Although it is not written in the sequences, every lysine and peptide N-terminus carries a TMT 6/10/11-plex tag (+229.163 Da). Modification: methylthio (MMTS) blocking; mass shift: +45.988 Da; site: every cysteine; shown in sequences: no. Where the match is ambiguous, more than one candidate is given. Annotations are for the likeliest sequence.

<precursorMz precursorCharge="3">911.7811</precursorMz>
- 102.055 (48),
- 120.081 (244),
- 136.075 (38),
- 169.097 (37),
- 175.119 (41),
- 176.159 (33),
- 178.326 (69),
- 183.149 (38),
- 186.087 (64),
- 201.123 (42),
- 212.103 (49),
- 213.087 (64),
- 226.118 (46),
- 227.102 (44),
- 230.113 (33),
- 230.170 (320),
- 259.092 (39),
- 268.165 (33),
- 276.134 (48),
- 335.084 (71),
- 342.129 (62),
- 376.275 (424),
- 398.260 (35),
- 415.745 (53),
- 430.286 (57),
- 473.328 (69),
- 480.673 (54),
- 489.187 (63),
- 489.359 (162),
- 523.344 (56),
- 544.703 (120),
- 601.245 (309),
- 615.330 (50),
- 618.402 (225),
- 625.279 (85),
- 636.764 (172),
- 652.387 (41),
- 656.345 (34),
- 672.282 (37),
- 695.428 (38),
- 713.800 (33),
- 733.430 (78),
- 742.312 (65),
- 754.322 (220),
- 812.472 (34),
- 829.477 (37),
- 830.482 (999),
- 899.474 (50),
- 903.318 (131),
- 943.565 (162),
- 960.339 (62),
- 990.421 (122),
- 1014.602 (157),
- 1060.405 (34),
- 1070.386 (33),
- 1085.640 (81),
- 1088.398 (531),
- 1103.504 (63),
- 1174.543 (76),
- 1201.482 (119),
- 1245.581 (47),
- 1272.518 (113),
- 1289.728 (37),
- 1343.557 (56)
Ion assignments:
| m/z | ion |
|---|---|
| 102.055 | imm E |
| 120.081 | imm F |
| 186.087 | int GQ |
| 212.103 | int ATG-H2O |
| 213.087 | int PD |
| 230.113 | int ATG |
| 230.170 | whole tag |
| 259.092 | int EE |
| 276.134 | int GFA |
| 335.084 | int CGQ |
| 342.129 | int PDE |
| 376.275 | y1 |
| 398.260 | b2-H3PO4 |
| 415.745 | y5 2+ |
| 489.359 | y2 |
| 618.402 | y3 |
| 625.279 | b3 |
| 656.345 | b4-H3PO4 |
| 733.430 | y4 |
| 754.322 | b4 |
| 812.472 | y5-H2O |
| 830.482 | y5 |
| 903.318 | b5 |
| 943.565 | y6 |
| 960.339 | b6 |
| 990.421 | b7-H3PO4 |
| 1014.602 | y7 |
| 1060.405 | a7 |
| 1070.386 | b7-H2O |
| 1085.640 | y8 |
| 1088.398 | b7 |
| 1103.504 | b8-H3PO4 |
| 1174.543 | b9-H3PO4 |
| 1201.482 | b8 |
| 1245.581 | b10-H3PO4 |
| 1272.518 | b9 |
| 1289.728 | y10 |
| 1343.557 | b10 |
Best match: S(ph)VEECGQLAATGFAALPDELK
Assignment confidence: 0.99
Modified residues: phosphorylation on S1 | Calculated monoisotopic mass: 2732.3208 Da | Error: +0.2 ppm | Intensity explained: 76% | Cleavages seen: 17 of 20 | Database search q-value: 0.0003 | Precursor neutral mass: 2732.321 Da | Order not fixed by the main ion series: S1-E3, G12-F13

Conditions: Taxonomy: Mus musculus. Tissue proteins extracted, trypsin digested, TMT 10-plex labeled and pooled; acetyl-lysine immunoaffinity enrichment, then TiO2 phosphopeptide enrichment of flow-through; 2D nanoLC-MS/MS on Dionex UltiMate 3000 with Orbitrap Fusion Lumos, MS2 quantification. Recorded for this sample: strain: C57BL/6J; material: quadriceps muscle; extract: TiO2 phosphopeptide enrichment (acetyl-lysine flow-through); sex: female; mixed groups: young, aged, aged + Corylin, pooled reference. The digest was prepared with trypsin. Instrument for these spectra: Orbitrap Fusion Lumos.